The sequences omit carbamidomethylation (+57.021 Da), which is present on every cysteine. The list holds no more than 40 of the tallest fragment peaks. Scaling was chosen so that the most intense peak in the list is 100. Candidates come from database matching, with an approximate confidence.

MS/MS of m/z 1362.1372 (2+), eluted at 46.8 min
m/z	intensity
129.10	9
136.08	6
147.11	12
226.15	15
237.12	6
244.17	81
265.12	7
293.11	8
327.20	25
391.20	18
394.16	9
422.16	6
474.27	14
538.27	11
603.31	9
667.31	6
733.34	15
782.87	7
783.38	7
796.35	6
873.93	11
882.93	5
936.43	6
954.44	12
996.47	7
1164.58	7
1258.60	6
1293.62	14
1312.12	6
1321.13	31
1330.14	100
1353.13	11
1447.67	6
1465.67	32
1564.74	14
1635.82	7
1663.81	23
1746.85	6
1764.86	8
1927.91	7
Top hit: unidentified

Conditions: This one is from Prevotella intermedia ATCC 25611 = DSM 20706. Experimental condition: strain: ATCC 25611; medium: brain-heart infusion and tryptic soy broth with hemin, vitamin K and cysteine; time: 24 h growth. Enzyme: trypsin. Instrument for these spectra: Orbitrap Fusion Lumos.